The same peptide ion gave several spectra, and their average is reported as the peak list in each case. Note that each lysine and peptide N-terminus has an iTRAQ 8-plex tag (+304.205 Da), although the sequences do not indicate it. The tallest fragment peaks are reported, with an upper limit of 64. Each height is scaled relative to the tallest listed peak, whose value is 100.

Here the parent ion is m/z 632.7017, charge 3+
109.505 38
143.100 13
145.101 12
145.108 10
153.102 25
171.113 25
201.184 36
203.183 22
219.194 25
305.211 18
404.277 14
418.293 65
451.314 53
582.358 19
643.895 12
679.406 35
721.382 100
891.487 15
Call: LMGDLGQVVPMK (99%)
Modified residues: only the fixed ones; Molecular formula: C70[13C]14H146N20[15N]2O22S2; Monoisotopic mass: 1895.0834 Da; Matched intensity: 62%; Cleavages seen: 6 of 11; Taxon: Arabidopsis thaliana; Residues the ladder does not order: M2-D4, L5-G6, Q7-V9
Matched peaks: 171.11: int LG | 305.21: whole tag | 418.29: b1 | 451.31: y1 | 582.36: y2 | 679.41: y3 | 721.38: b4 | 891.49: b6

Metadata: Species of origin: Arabidopsis thaliana. The fragments were produced by HCD.